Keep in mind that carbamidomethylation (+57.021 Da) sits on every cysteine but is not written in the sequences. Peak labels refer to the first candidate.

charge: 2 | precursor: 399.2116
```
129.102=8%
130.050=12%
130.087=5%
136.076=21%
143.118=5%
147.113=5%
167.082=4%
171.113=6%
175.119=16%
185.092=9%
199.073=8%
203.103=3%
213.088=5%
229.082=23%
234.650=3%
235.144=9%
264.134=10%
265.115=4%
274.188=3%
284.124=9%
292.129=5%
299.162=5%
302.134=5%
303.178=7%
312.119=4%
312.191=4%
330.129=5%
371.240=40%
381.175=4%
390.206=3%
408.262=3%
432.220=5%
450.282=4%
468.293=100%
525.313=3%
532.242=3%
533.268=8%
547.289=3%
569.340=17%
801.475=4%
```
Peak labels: 175.119 = y1, 274.188 = y2, 371.240 = y3, 468.293 = y4, 234.650 = y4++, 569.340 = y5, 229.082 = b2, 330.129 = b3, 450.282 = y4-H2O, 312.119 = b3-H2O, 302.134 = a3, 390.206 = prec-H2O++
Potential peptides:
#1 [Acetyl]-GETPPVR: secure
Mods: acetylation on the N-terminus | Chemical formula: C34H56N10O12 | Mass error: +0.9 ppm | Intensity explained: 56% | Bonds covered: 5 of 6 | Residues whose order the peaks leave open: G1-E2

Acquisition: Species of origin: Homo sapiens. Digestion was done with trypsin. Ion dissociation was performed by HCD.